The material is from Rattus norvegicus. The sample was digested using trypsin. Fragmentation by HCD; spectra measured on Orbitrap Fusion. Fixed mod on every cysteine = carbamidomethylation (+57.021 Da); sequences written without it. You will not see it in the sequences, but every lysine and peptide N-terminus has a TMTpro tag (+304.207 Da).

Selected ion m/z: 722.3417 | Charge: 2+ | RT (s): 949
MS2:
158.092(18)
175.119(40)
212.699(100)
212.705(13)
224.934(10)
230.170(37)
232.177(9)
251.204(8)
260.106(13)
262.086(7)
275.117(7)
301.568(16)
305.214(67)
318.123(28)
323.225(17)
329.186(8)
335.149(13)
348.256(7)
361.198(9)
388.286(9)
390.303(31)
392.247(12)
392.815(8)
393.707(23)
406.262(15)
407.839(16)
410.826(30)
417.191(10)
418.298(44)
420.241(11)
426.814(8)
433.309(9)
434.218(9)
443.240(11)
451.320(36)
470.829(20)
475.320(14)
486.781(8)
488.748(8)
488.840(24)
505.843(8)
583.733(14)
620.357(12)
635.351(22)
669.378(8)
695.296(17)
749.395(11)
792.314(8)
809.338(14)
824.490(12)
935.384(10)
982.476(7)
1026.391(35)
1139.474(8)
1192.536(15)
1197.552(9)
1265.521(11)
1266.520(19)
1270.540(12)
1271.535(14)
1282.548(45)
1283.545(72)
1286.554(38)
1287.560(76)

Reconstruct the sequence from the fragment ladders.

Converting the precursor at m/z 722.3417 (2+) to neutral mass gives 1442.669 Da.

y series from the C-terminal end, starting value H2O + H+ (19.018):
y1 175.119: +156.101 = R
y2 335.149: +160.030 = C(+57.02)
y3 434.218: +99.069 = V
y5 695.296: +261.078 = tentatively C(+57.02) + T, or M(+15.99) + N, order unknown
y6 809.338: +114.042 = N
y8 1026.391: +217.053 = tentatively C(+57.02) + G, order unknown
Subtract the last y ion from the whole peptide (MH+): 417.29 = L/I with the terminal +304.21

b fragments, read from the N-terminus, starting with one proton (1.007):
b1 418.298: +417.291 = L/I with the terminal +304.21
b2 475.320: +57.022 = G
b3 635.351: +160.031 = C(+57.02)
b4 749.395: +114.044 = N

Putting the steps together: LGCN{261.078}VCR. This is not a full sequence. I and L are not distinguished.

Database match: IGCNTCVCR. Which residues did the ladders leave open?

Gap 261.078 -> TC[Carbamidomethyl] (261.078)
The peptide's calculated mass is 1442.675 Da.

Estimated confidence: 99%
Fragment ions: {"175.119": "y1", "335.149": "y2", "434.218": "y3", "695.296": "y5", "809.338": "y6", "1026.391": "y8", "418.298": "b1", "475.320": "b2", "635.351": "b3", "749.395": "b4", "158.092": "y1-NH3", "318.123": "y2-NH3", "417.191": "y3-NH3", "792.314": "y6-NH3", "390.303": "a1", "305.214": "whole tag"}